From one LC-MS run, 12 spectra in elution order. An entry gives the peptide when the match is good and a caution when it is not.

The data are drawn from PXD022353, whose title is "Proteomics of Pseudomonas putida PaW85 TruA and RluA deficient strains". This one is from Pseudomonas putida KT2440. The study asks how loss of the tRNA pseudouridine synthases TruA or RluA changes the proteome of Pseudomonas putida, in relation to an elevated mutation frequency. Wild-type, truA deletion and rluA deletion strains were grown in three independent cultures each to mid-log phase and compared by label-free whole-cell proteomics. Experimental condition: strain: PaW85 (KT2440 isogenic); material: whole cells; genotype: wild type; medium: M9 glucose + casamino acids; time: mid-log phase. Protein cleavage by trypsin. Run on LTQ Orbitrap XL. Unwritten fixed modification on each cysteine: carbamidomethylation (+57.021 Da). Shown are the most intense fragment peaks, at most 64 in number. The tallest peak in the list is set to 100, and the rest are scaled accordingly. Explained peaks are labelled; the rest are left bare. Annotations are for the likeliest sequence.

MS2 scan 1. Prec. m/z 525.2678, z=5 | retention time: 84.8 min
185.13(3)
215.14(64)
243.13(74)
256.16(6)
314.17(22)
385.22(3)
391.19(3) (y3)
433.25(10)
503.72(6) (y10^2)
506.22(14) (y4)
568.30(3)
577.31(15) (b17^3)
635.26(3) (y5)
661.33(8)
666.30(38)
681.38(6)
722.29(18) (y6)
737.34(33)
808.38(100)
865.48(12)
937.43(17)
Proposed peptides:
- KKDQALIAISHAHMAGGAVSEDSER via the M+1 peak - strong, 90%
Formula: C109H181N35O38S | Protein: Nuclease SbcCD subunit D (sbcD, Q88LB0) | Protein's organism: Pseudomonas putida | Residues the ladder does not order: K1-A15, A18-V19, S23-R25

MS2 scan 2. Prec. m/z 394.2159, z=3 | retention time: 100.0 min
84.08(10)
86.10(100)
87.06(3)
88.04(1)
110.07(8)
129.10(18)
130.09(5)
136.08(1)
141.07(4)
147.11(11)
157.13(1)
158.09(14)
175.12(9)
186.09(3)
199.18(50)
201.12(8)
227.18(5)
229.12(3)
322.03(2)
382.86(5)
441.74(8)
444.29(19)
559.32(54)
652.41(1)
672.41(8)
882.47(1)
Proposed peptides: unidentified

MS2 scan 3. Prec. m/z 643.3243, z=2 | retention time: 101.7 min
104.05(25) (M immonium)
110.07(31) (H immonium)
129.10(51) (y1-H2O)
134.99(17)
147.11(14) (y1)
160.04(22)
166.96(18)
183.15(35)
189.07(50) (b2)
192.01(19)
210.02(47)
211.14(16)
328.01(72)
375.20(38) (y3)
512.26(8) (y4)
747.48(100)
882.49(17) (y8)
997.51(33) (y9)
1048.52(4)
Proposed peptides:
- MGVDSALVHPMK via the M+1 peak - very strong, 99%
Formula: C55H93N15O16S2 | Protein: Uncharacterized protein (PP_5651, A0A140FWK1) | Protein's organism: Pseudomonas putida | Residues the ladder does not order: M1-G2, S5-V8, P10-M11

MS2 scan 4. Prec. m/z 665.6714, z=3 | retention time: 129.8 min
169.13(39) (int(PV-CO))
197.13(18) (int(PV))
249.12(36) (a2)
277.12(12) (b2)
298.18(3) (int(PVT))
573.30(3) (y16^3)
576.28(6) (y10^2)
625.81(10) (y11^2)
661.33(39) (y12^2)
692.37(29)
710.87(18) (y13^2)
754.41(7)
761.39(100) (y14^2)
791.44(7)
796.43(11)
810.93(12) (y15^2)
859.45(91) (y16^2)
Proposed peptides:
- FEPVTVAVSAGQYENARR via the M+1 peak - strong, 90%
Formula: C87H136N26O28 | Protein: Agmatine deiminase (aguA, Q88R68) | Protein's organism: Pseudomonas putida | Residues the ladder does not order: F1-E2, S9-R18

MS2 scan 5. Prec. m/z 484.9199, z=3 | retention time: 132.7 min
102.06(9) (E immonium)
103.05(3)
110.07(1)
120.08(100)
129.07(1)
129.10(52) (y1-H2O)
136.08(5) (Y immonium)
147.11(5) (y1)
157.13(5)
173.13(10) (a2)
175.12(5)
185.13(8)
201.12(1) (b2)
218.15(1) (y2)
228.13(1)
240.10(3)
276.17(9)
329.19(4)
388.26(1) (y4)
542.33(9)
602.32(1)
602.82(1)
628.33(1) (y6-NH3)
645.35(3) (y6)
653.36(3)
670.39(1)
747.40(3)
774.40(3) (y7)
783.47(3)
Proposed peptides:
- SLNSYIEQEGLAK via the M+1 peak - strong, 90%
Formula: C63H102N16O23 | Residues the ladder does not order: S1-L2, N3-I6, Q8-E9, G10-L11

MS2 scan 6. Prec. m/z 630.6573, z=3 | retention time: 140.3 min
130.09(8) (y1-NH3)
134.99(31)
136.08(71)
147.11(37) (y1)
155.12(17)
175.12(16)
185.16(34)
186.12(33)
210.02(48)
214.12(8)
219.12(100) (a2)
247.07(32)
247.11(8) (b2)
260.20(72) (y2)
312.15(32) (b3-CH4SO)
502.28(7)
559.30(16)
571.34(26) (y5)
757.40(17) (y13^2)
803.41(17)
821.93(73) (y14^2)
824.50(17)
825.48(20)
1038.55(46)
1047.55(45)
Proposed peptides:
- M[Oxidation]VEMLNRGEELPVDLK via the M+1 peak - strong, 90%
Formula: C80H137N21O27S2 | Protein: Fumarate hydratase class I (PP_0897, Q88PF3) | Protein's organism: Pseudomonas putida | Residues the ladder does not order: M1-V2, M4-L11, P12-D14

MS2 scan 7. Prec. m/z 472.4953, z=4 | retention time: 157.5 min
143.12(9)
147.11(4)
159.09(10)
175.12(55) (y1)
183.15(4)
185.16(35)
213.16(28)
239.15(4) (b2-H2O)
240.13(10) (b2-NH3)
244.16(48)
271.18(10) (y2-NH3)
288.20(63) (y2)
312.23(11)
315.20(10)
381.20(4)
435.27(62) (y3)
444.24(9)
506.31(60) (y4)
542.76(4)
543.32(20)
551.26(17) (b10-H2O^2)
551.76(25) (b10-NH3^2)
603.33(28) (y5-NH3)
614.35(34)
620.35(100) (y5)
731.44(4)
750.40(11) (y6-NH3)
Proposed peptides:
- QKDFDKASQAFNAFLR via the M+1 peak - strong, 90%
Formula: C85H128N24O25 | Protein: Cell division coordinator CpoB (cpoB, P0A130) | Protein's organism: Pseudomonas putida | Residues the ladder does not order: Q1-F11

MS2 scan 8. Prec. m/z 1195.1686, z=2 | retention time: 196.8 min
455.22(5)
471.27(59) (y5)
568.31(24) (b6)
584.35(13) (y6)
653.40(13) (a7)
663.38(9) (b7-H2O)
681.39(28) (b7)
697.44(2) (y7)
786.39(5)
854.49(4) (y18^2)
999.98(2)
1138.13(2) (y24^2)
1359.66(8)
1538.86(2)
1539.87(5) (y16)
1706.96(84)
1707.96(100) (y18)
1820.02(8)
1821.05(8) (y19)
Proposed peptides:
- LPAGTQLPAGSN[Deamidated]QLSAALLLPAGAR via the M+1 peak - very weak, 35%
- LPAGTQLPAGSNELSAALLLPAGAR via the M+1 peak - very weak, 35%
- LPAGTQLPAGSNQLSAALLLPAGAR via the M+2 peak - very weak, 10%
- LPAGTQLPAGSNQ[Deamidated]LSAALLLPAGAR via the M+1 peak - very weak, 10%

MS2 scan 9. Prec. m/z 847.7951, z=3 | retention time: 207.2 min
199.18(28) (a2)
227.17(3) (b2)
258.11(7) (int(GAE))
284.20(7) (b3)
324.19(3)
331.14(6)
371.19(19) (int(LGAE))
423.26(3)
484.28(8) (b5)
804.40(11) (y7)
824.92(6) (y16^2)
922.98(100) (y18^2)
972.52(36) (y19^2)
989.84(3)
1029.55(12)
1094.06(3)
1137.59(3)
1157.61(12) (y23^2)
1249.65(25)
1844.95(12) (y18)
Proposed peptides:
- LLGAEIVPVTAGTGTLKDAMNEALR via the M+1 peak - strong, 90%
Formula: C110H190N30O36S | Protein: Tryptophan synthase beta chain (trpB, Q88RP6) | Protein's organism: Pseudomonas putida | Residues the ladder does not order: A4-E5, P8-V9, T10-D18, A19-R25

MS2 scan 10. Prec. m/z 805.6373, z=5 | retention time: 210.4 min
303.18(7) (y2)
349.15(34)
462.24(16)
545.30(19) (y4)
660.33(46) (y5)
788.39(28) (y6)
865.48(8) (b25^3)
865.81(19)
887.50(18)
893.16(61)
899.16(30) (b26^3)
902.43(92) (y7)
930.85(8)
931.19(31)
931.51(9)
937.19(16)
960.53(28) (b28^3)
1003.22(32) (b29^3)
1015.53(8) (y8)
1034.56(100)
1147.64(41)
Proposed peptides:
- ATLLVLHGPNLNLLGTREPGHYGAVTLAQINQDLEQR via the M+2 peak - moderate, 80%
- ATLLVLHGPNLN[Deamidated]LLGTREPGHYGAVTLAQINQDLEQR via the M+1 peak - very weak, 5%
Protein: 3-dehydroquinate dehydratase 1 (aroQ1, Q88QD4) | Protein's organism: Pseudomonas putida

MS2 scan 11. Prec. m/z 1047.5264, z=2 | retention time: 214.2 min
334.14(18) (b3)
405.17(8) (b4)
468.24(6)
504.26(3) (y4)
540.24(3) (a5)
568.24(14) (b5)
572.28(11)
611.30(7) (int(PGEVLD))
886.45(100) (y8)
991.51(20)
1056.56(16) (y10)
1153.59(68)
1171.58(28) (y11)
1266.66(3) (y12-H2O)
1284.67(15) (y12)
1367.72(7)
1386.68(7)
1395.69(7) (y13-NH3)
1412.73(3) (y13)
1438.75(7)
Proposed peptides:
- AFDAYIQIDGIPGEVLDEK via the M+1 peak - very strong, 99%
Formula: C95H145N21O32 | Protein: Type VI secretion system effector, Hcp1 family (PP_3089, Q88IB0) | Protein's organism: Pseudomonas putida | Residues the ladder does not order: A1-D3, G10-I11, P12-V15, L16-K19

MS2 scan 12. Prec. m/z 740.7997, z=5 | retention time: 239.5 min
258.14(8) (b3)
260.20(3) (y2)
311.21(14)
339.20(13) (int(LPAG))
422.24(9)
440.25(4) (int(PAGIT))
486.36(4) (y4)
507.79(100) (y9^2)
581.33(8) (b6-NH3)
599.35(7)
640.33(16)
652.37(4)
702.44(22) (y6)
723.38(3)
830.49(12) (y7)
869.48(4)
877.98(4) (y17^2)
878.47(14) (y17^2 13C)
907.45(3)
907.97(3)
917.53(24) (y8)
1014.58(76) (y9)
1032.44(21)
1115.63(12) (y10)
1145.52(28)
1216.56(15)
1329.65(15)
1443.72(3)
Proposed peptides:
- GTVLNLSLGFSHPVDYELPAGITAETPSQTDILIK via the M+3 peak - strong, 85%
- GTVLN[Deamidated]LSLGFSHPVDYELPAGITAETPSQTDILIK via the M+2 peak - very weak, 5%
Formula: C167H266N40O54 | Protein: Large ribosomal subunit protein uL6 (rplF, A0A2Z4RJZ5) | Protein's organism: Pseudomonas putida | Residues the ladder does not order: G1-V3, L4-L18, P19-E25, T30-D31, I34-K35